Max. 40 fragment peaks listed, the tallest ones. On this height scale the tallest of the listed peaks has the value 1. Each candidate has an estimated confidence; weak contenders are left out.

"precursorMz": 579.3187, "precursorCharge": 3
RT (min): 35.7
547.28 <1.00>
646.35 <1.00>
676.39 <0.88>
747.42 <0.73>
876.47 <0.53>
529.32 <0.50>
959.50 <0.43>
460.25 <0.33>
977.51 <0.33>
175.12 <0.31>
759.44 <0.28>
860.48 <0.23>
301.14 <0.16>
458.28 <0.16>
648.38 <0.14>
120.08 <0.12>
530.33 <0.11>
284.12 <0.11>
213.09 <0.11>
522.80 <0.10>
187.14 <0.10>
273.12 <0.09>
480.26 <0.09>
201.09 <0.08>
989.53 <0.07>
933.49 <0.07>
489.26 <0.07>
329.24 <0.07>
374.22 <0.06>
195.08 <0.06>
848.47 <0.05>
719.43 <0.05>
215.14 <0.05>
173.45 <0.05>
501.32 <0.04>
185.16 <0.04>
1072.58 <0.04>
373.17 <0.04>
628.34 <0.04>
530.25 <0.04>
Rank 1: [TMT6plex]-VEAFAETLVSGLDR (99%)
Mods: a TMT 6/10/11-plex tag on the N-terminus | Calculated monoisotopic mass: 1734.9355 Da | Share of listed intensity explained: 86% | Bonds covered: 11 of 13 | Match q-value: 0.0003 | Protein: PsbP domain-containing protein 3, chloroplastic (PPD3, Q9S720) | Residues: 152-165
Peak labels: Imm-F 120.08 | y1 175.12 | int(TL-CO) 187.14 | int(EA) 201.09 | int(TL) 215.14 | y2-NH3 273.12 | b1 329.24 | int(SGLD) 373.17 | b2 458.28 | y4 460.25 | a3 501.32 | b3 529.32 | y5 547.28 | y6-H2O 628.34 | y6 646.35 | b4 676.39 | a5 719.43 | b5 747.42 | y7 759.44 | a6 848.47 | y8 860.48 | b6 876.47 | b7-H2O 959.50 | b7 977.51 | y9 989.53 | b8-H2O 1072.58

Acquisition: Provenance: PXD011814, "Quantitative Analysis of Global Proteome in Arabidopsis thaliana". The sample was taken from Arabidopsis thaliana. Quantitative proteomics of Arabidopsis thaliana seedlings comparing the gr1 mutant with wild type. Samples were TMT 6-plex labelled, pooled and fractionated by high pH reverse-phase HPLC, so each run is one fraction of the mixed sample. Sample details: material: seedling. Digestion: trypsin. Note that the data were acquired on Q Exactive with HCD fragmentation.